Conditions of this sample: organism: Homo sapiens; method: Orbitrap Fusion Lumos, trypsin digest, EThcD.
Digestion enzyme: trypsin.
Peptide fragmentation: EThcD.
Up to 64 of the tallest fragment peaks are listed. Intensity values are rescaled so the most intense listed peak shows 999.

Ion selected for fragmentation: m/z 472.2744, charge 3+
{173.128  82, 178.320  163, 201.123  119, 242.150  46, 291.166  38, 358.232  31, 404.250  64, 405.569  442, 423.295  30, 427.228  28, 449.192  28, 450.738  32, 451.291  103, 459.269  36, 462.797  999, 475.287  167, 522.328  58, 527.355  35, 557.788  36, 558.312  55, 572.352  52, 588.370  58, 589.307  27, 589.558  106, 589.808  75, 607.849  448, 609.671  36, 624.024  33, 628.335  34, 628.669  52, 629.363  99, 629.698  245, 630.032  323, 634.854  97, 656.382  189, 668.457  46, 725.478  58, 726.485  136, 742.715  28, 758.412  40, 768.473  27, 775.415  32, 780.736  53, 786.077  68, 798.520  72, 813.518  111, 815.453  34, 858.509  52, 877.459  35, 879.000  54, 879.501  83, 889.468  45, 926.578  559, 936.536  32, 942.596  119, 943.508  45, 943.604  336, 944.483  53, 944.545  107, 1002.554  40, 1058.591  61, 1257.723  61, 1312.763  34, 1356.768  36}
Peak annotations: 173.128 = a(2) | 201.123 = b(2) | 358.232 = z(3) | 405.569 = y(11)^3 | 527.355 = c(5) | 558.312 = z(5) | 607.849 = y(11)^2 | 629.363 = c(12)^2 | 656.382 = z(12)^2 | 858.509 = c(8) | 889.468 = z(8) | 1002.554 = z(9) | 1058.591 = c(10) | 1257.723 = c(12) | 1312.763 = z(12)+H
Candidate: SLPVLMVTAEAKR
Posterior probability: 99%
Chemical formula: C62H111N17O18S | Cleavages seen: 7 of 12 | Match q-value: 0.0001 | Observed mass: 1413.801 Da | Order not shown by the fragments: P3-V4, M6-T8, A9-E10, A11-K12
Probable co-eluting peptide: QLLLALGSK, 2+, precursor 471.80. Ions: 242.150 = b(2) | 291.166 = y(3) | 404.250 = y(4) | 475.287 = y(5) | 588.370 = y(6)